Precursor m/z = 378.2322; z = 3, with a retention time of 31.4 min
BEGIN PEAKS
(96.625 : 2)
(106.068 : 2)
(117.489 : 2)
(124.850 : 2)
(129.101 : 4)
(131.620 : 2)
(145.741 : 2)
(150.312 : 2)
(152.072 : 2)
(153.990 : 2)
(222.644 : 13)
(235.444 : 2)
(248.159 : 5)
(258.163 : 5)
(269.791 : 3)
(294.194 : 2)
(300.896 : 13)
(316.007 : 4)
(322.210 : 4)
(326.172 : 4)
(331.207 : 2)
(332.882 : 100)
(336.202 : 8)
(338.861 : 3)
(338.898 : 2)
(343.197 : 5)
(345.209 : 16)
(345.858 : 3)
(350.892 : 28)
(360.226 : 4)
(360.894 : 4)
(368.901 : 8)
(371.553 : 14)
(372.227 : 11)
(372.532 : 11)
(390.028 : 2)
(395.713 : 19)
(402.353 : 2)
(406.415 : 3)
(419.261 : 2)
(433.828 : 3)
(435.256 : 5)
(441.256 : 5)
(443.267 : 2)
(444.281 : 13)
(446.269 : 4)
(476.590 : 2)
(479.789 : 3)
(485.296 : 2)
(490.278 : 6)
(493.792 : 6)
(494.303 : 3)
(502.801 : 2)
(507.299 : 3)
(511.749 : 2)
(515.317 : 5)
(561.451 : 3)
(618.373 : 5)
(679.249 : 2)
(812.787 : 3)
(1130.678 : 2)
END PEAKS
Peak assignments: y1-H2O 129.101, y4^2+ 222.644, y2 248.159, y5^2+ 258.163, y6^2+ 322.210, b6-H2O^2+ 336.202, b6^2+ 345.209, precursor-H2O^3+ 372.227, b8^2+ 443.267, y4 444.281, b4 490.278, b9^2+ 493.792, y5 515.317, b5 618.373
Putative peptide: FRSVKAPVTK
Conf.: high, 99%
Mods: none
Formula: C52H89N15O13
Error: -1.5 ppm
Backbone bonds with an ion: 5 of 9
Protein match: PDZ and LIM domain protein 1 (PDLIM1, O00151)
Protein positions: 237-246
Neutral mass: 1131.675 Da
Stretches of unproven order: F1-V4, P7-V8

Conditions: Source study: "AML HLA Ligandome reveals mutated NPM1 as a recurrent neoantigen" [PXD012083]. The sample was sourced from Homo sapiens. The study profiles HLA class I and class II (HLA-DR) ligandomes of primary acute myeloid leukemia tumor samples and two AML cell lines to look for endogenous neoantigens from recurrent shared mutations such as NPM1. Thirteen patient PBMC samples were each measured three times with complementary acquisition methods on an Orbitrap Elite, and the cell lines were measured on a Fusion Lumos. Recorded for this sample: material: peripheral blood mononuclear cells; clinical group: acute myeloid leukemia; extract: HLA-bound peptides (immunoprecipitation). The samples were not digested with a protease. Fragmentation = CID.